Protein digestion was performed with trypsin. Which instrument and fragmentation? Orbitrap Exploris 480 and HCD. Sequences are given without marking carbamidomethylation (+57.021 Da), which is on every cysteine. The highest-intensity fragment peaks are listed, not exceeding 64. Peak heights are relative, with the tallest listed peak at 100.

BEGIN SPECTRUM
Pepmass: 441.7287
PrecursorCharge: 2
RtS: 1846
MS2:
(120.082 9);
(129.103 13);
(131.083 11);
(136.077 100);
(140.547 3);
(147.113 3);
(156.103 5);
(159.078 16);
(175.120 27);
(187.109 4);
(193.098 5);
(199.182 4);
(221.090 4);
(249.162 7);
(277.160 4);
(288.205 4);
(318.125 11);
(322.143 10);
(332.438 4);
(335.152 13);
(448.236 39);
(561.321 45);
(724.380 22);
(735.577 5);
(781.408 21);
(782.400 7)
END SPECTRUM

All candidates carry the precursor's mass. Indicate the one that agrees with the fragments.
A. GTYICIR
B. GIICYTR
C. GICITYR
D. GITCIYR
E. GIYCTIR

The answer is A.

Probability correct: 98%
Interpreted peaks: 136.077 immonium Y; 561.321 y4; 448.236 y3; 175.120 y1; 724.380 y5; 159.078 b2; 131.083 a2; 322.143 b3; 288.205 y2